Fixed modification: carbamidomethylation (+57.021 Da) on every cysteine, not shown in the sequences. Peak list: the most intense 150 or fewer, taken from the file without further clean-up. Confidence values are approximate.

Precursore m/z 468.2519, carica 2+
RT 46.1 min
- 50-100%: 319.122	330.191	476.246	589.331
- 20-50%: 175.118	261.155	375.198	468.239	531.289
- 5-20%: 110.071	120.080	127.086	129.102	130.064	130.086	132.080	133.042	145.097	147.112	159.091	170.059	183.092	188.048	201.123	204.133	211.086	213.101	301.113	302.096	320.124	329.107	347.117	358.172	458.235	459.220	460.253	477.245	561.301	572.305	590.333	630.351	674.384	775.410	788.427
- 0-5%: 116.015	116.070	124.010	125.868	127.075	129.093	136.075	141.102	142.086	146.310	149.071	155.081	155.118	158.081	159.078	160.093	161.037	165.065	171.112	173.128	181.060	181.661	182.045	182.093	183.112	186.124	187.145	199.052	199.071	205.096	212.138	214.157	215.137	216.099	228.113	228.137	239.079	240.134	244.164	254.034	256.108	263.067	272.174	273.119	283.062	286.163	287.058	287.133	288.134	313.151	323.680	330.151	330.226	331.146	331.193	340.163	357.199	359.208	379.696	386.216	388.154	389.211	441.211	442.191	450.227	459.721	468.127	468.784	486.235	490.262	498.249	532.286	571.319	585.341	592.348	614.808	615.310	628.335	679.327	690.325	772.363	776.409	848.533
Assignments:
175.118 → y1
389.211 → y3
460.253 → y4
531.289 → y5
630.351 → y6
788.427 → y8
205.096 → b2
476.246 → b5
273.119 → y2-NH3
357.199 → y7-H2O²⁺
288.134 → b3-H2O
458.235 → b5-H2O
628.335 → b7-H2O
120.080 → immonium F
477.245 → b5 13C
Call: FGTVAAVDR [almost certain, 99%]
Mods: none
Calculated mass: 934.4872 Da
Error: +2.2 ppm
Bond coverage: 7 of 8
Protein match: Phenolphthiocerol/phthiocerol polyketide synthase subunit C (ppsC, P96202)
Protein positions: 532-540
Species: Mycobacterium tuberculosis
Observed mass: 934.489 Da
Likely co-fragmented peptide: CWITNGGK, charge 2, m/z 468.22; its peaks: y1 147.112, y2 204.133, y3 261.155, b2 347.117, y4 375.198, y6 589.331, y7 775.410

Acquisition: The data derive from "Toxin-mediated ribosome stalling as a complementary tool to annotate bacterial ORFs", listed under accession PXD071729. The sample derives from Mycobacterium tuberculosis H37Rv. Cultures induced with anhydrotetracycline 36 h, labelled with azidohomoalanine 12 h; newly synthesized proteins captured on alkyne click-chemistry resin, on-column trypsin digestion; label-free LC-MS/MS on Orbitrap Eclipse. The digesting enzyme was trypsin. The instrument used was Orbitrap Eclipse.